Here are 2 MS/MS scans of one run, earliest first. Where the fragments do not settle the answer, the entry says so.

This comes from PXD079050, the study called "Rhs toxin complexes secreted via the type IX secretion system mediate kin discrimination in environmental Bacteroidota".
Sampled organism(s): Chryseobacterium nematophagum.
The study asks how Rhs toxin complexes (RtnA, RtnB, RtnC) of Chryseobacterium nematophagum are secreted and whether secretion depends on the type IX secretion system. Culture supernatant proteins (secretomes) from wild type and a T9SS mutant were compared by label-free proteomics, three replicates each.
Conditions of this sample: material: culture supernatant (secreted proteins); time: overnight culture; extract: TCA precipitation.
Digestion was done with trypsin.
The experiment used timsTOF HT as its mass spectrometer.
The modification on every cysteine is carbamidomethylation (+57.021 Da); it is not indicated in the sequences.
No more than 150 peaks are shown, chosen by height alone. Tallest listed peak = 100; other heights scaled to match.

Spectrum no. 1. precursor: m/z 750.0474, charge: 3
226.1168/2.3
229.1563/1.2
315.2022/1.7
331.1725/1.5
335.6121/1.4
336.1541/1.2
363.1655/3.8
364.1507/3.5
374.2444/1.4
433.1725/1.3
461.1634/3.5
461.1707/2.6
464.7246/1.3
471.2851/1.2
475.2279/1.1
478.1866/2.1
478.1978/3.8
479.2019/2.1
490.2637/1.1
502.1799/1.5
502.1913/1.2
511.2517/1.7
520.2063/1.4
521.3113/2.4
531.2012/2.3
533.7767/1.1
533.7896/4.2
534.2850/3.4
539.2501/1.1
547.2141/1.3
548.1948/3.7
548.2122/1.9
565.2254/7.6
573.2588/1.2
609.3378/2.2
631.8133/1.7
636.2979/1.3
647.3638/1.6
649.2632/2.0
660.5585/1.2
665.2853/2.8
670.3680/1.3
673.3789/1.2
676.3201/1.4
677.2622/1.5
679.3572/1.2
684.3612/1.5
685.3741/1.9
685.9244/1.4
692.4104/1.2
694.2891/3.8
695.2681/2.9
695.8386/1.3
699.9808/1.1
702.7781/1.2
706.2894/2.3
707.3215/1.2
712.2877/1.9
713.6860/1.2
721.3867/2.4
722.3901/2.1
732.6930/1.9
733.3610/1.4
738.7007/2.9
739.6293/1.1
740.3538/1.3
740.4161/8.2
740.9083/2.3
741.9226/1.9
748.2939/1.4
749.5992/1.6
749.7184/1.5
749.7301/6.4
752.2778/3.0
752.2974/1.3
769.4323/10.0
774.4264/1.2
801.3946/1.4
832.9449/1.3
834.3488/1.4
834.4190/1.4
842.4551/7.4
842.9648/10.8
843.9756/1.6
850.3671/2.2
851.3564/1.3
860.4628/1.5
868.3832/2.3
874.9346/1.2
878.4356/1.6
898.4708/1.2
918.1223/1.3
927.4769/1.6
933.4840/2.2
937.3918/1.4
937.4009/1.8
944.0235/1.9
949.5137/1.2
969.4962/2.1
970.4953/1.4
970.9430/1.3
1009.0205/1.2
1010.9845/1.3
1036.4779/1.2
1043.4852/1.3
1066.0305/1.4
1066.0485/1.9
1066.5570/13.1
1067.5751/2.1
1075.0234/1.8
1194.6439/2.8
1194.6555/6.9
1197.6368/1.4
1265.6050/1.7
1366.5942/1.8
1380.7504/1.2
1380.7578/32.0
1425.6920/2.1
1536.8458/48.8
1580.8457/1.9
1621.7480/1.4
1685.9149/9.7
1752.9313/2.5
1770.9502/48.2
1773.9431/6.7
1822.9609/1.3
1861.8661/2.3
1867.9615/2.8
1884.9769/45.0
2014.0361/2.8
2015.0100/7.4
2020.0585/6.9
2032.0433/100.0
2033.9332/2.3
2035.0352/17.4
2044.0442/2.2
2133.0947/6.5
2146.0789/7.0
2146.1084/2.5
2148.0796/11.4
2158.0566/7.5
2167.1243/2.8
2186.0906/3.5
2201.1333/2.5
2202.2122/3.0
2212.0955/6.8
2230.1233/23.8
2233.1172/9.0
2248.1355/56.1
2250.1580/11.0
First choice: unidentified

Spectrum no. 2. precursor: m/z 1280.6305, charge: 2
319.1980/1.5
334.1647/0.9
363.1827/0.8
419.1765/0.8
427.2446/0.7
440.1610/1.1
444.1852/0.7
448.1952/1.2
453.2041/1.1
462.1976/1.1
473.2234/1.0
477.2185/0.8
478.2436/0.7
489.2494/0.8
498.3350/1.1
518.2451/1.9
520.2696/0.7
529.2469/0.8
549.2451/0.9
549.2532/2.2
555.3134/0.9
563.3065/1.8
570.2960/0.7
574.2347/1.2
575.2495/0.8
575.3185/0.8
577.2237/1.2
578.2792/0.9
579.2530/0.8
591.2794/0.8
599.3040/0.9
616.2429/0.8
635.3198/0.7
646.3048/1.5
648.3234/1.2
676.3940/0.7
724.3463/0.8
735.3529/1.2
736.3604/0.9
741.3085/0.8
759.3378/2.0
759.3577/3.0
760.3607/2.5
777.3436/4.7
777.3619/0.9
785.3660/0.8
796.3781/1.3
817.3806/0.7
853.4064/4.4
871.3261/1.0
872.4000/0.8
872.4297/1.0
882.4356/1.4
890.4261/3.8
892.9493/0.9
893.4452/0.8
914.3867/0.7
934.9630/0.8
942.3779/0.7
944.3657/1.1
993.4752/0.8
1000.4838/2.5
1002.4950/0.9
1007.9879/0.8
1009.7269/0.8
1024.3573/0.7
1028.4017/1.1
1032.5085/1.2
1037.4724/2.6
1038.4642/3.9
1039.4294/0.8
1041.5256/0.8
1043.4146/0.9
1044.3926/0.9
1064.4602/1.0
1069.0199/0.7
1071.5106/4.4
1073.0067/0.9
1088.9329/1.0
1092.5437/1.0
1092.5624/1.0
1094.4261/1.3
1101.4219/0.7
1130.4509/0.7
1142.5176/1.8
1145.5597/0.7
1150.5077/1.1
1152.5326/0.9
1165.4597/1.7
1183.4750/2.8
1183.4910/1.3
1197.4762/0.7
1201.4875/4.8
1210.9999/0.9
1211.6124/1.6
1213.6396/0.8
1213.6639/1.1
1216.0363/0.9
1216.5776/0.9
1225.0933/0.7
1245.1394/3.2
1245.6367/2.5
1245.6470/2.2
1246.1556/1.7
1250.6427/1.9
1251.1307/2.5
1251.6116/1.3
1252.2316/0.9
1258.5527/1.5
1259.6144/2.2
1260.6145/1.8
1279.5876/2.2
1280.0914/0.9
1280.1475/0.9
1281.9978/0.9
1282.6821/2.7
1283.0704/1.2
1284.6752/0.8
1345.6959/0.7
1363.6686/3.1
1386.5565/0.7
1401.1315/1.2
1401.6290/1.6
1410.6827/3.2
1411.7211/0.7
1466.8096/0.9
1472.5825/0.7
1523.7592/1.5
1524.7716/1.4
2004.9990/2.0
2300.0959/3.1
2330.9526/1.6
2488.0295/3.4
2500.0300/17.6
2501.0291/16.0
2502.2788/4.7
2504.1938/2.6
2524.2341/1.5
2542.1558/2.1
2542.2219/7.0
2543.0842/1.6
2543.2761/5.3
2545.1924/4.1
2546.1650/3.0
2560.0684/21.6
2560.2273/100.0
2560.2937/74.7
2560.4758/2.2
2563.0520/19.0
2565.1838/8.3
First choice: MQTTDTVLM[+15.9949]IEPIAFGYNAETAK 90%
Chemical formula: C112H178N26O38S2
Explained intensity: 29%
Bonds covered: 11 of 22
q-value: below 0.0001
Residues whose order the peaks leave open: M1-T4, T6-V7, E11-I13, Y17-E20, T21-K23
Ion assignments: y_3 at 319.1980 | b_4-H2O at 444.1852 | b_4 at 462.1976 | b_5 at 577.2237 | b_7-H2O at 759.3378 | b_7 at 777.3436 | y_7 at 796.3781 | y_8 at 853.4064 | b_8-H2O at 872.4297 | b_8 at 890.4261 | y_9 at 1000.4838 | b_9 at 1037.4724 | y_19-NH3++ at 1041.5256 | y_10 at 1071.5106 | y_13 at 1410.6827 | y_14 at 1523.7592 | y_14 iso1 at 1524.7716 | precursor at 2560.2273